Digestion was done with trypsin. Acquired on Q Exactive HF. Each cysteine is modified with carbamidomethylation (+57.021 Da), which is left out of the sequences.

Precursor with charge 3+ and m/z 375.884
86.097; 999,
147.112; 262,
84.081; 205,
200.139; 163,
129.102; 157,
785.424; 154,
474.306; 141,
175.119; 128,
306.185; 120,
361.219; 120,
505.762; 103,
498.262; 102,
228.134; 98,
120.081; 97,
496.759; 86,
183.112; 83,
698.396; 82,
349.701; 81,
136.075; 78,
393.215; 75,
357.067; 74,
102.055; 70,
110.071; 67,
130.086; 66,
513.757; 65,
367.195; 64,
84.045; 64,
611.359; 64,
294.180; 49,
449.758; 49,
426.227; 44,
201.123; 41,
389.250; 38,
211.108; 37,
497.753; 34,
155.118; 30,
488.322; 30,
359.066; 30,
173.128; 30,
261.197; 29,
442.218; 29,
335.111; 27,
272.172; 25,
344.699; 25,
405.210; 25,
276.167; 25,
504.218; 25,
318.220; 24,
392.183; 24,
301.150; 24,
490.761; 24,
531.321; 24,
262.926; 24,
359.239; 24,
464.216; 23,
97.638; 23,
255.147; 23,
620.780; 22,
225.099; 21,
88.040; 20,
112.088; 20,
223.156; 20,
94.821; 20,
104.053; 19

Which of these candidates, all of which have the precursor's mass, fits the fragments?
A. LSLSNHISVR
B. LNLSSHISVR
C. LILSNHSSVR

Candidate B. Matched b and y fragment ions: 6 for A, 11 for B and 2 for C.

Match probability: 99%
Ion assignments: 175.119 [y1] | 361.219 [y3] | 474.306 [y4] | 611.359 [y5] | 306.185 [y5^2] | 698.396 [y6] | 349.701 [y6^2] | 785.424 [y7] | 393.215 [y7^2] | 449.758 [y8^2] | 228.134 [b2] | 211.108 [b2-NH3] | 498.262 [b5-NH3] | 200.139 [a2] | 173.128 [internal-LS-CO] | 183.112 [internal-LS-H2O] | 201.123 [internal-LS] | 225.099 [internal-SH] | 86.097 [imm. L/I] | 110.071 [imm. H] | 112.088 [imm. R-NH3]